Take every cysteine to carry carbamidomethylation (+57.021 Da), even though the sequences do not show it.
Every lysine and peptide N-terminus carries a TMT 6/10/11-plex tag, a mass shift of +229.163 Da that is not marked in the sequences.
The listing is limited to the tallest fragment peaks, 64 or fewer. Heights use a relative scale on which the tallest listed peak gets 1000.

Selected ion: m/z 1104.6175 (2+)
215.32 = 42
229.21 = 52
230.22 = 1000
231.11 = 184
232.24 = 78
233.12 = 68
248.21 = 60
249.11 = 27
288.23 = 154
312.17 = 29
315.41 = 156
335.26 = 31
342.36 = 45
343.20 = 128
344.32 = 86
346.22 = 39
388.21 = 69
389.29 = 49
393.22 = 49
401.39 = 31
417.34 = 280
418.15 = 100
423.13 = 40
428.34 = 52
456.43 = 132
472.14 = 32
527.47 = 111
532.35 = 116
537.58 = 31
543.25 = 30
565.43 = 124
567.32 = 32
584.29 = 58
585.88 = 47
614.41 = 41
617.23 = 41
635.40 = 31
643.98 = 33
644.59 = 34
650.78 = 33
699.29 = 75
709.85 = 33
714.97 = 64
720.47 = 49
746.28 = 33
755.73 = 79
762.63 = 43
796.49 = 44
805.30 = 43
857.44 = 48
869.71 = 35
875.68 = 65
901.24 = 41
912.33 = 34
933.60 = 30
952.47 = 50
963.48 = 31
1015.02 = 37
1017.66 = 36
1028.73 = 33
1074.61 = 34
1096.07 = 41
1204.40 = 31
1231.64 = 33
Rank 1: ILAGDKNYITEDELR
Posterior probability: 0.99
PTMs: only the fixed ones
Elemental formula: C92[13C]8H164N22[15N]2O31
Intensity explained: 28%
Bond coverage: 6 of 14
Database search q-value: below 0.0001
Protein match: Alpha-actinin-1 (Actn1, Q7TPR4)
Position in protein: 835-849
Species: Mus musculus
Measured neutral mass: 2207.220 Da
Order taken from the database: G4-E11, L14-R15
Identified fragments: y2 at 288.23, a1 at 315.41, b1 at 343.20, y3 at 417.34, y3 iso1 at 418.15, a2 at 428.34, b2 at 456.43, b3 at 527.47, y4 at 532.35, y7-H2O at 857.44, y14²⁺ at 933.60, a6 at 1028.73

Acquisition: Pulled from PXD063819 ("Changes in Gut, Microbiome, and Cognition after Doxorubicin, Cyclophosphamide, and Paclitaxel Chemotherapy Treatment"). Material from Mus musculus was analysed. Mice were treated with chemotherapy (doxorubicin, cyclophosphamide and paclitaxel) to relate intestinal inflammation, gut microbiome changes and cognitive changes. Proteins were quantified in one TMT multiplex combining treated and control samples, split into basic-pH super-fractions. Enzyme used for proteolysis: trypsin. The instrument was Orbitrap Eclipse. Low-resolution MS/MS; allow 0.5 m/z on fragment masses.